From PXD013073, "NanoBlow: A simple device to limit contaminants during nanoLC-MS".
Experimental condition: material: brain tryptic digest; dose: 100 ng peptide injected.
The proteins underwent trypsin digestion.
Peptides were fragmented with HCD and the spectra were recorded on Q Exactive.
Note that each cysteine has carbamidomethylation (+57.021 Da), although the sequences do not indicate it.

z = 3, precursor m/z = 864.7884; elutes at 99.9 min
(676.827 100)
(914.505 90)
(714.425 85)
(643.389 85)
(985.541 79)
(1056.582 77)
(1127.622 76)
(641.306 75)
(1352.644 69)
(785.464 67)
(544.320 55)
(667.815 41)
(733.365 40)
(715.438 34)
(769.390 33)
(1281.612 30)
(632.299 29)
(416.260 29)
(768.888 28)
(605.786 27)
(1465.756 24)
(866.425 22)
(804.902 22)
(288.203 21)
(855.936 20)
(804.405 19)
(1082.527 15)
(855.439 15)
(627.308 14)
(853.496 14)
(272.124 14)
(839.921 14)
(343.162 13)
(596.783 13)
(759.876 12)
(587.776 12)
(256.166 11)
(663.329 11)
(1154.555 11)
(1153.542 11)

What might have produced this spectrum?
#1 TSVAQTHLEDAGAAIAAAEAAVQQLR: secure, 99%

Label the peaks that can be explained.
y2 288.203 | y3 416.260 | y4 544.320 | y5 643.389 | y6 714.425 | y7 785.464 | y8 914.505 | y9 985.541 | y10 1056.582 | y11 1127.622 | b11 1153.542 | b12++ 605.786 | b13 1281.612 | b13++ 641.306 | b14 1352.644 | b14++ 676.827 | b15++ 733.365 | b16++ 768.888 | b17++ 804.405 | b18++ 839.921 | b12-H2O++ 596.783 | b13-H2O++ 632.299 | b14-H2O++ 667.815 | b16-H2O++ 759.876 | internal AAI 256.166 | internal AAE 272.124 | internal AAAE 343.162 | b16++ isotope 769.390 | b17++ isotope 804.902 | b11 isotope 1154.555

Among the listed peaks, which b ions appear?
b11, b12, b13, b14, b15, b16, b17 and b18.

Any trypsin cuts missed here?
Zero.

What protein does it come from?
Protein piccolo (Pclo, Q9QYX7), residues 4830 to 4855.

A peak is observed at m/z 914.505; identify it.
At m/z 914.505 the ion is y8, which denotes the last 8 residues (EAAVQQLR), charge 1+.